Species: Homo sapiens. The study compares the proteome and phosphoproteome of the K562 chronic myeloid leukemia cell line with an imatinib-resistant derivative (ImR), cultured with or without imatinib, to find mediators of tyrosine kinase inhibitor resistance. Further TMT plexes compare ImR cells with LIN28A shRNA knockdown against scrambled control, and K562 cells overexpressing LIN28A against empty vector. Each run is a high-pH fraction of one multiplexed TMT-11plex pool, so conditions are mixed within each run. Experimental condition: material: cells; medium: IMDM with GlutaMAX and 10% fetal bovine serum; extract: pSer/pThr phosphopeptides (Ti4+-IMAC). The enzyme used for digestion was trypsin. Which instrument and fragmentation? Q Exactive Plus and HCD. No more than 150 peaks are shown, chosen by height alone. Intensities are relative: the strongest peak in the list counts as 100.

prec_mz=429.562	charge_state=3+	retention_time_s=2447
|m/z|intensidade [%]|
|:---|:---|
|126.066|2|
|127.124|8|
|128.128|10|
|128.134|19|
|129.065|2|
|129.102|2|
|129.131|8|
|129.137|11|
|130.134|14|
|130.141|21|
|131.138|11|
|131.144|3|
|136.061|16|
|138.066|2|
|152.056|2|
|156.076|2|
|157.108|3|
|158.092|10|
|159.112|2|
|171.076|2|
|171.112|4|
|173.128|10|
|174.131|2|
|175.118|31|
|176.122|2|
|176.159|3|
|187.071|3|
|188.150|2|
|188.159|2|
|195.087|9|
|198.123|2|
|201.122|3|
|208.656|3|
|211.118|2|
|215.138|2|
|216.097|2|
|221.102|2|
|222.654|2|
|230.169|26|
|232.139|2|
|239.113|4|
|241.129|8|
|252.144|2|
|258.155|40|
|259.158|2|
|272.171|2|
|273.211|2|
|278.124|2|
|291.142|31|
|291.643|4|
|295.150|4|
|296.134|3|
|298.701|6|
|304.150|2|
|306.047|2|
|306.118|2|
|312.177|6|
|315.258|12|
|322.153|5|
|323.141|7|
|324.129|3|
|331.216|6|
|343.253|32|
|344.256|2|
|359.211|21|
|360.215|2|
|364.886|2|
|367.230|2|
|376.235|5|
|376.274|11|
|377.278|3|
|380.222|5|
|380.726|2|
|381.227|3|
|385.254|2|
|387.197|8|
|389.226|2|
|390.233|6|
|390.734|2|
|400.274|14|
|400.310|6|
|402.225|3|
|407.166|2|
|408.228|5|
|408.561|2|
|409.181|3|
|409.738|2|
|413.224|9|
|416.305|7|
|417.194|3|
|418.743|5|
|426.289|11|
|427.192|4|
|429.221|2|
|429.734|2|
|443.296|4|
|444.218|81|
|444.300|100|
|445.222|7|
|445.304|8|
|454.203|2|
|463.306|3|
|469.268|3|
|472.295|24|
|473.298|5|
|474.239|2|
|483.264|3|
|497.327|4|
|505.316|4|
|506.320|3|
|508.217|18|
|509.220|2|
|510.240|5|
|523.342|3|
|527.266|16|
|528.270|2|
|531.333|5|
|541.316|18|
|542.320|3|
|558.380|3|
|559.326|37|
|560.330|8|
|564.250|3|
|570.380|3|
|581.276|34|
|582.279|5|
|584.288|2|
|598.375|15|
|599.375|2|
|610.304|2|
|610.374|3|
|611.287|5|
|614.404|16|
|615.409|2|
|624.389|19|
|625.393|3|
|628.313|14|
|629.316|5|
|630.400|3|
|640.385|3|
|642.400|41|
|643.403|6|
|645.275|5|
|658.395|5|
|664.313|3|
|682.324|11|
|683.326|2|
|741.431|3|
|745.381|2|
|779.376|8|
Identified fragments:
175.118	y1 +R
322.153	y2 +M[+15.9949]
508.217	y4 +GE
645.275	y5 +H
323.141	y5++
343.253	b1 +[+229.1629]-L
444.300	b2 +T
642.400	b4 +PT
390.233	b5++ +H
418.743	b6++ +G
483.264	b7++ +E
157.108	y1-H2O
158.092	y1-NH3
258.155	y2-CH4SO
387.197	y3-CH4SO
444.218	y4-CH4SO
581.276	y5-CH4SO
291.142	y5-CH4SO++
682.324	y6-CH4SO
779.376	y7-CH4SO
426.289	b2-H2O
523.342	b3-H2O
624.389	b4-H2O
409.738	b6-H2O++
315.258	a1
416.305	a2
614.404	a4
408.228	precursor-CH4SO+++
278.124	internal-THG-H2O
296.134	internal-THG
306.118	internal-HGE-H2O
324.129	internal-HGE
230.169	tag ion
127.124	reporter
128.128	reporter
128.134	reporter
129.131	reporter
129.137	reporter
130.134	reporter
130.141	reporter
131.138	reporter
131.144	reporter
176.122	y1 M+1
259.158	y2-CH4SO M+1
291.643	y5-CH4SO++ M+1
344.256	b1 M+1
390.734	b5++ M+1
408.561	precursor-CH4SO+++ M+1
445.222	y4-CH4SO M+1
445.304	b2 M+1
509.220	y4 M+1
582.279	y5-CH4SO M+1
615.409	a4 M+1
625.393	b4-H2O M+1
643.403	b4 M+1
683.326	y6-CH4SO M+1
Leading candidate: [+229.1629]-LTPTHGEM[+15.9949]R, probability 99%
Formula: C51[13C]4H92N15[15N]O17S | Theoretical neutral mass: 1285.6652 Da | Bond coverage: 7 of 8 | Species: Homo sapiens | Precursor neutral mass: 1285.664 Da | Stretches of unproven order: P3-T4